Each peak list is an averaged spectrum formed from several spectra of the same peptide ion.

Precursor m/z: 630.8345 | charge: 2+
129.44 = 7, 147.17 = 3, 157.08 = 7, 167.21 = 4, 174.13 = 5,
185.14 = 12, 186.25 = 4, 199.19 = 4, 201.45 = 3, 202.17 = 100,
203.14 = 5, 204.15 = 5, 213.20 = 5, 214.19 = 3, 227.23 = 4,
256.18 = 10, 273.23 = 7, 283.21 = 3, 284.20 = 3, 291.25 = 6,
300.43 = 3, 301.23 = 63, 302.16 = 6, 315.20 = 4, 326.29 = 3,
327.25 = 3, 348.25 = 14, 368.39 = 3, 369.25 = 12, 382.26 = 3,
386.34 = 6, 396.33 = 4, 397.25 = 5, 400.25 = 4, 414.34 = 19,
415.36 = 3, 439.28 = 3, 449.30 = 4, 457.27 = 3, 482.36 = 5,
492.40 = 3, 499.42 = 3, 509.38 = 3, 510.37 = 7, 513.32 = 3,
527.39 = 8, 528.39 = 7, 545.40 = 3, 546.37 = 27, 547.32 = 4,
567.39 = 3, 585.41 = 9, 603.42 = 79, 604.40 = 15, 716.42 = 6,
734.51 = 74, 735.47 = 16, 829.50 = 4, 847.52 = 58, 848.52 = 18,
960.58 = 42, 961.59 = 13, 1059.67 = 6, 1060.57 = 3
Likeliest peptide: SNVLLMGPTGSGK
Reliability: confident
PTMs: none | Chemical formula: C53H93N15O18S | Calculated monoisotopic mass: 1259.6544 Da | Cleavages seen: 11 of 12
Assigned peaks: y1 147.17 | y2 204.15 | y3 291.25 | y4 348.25 | y5 449.30 | y6 546.37 | y7 603.42 | y8 734.51 | y9 847.52 | y10 960.58 | y11 1059.67 | b2 202.17 | b3 301.23 | b4 414.34 | b5 527.39 | y7-H2O 585.41 | y8-H2O 716.42 | y9-H2O 829.50 | b2-NH3 185.14 | b3-H2O 283.21 | b4-H2O 396.33 | b4-NH3 397.25 | b5-H2O 509.38 | b5-NH3 510.37 | a2 174.13 | a4 386.34 | a5 499.42 | b4+i 415.36 | y6+i 547.32 | y7+i 604.40 | y8+i 735.47 | y9+i 848.52 | y10+i 961.59 | y11+i 1060.57

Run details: Taxonomy: Zea mays. Fragmentation: HCD. Fragments were measured at unit resolution, so match them within 0.5 m/z.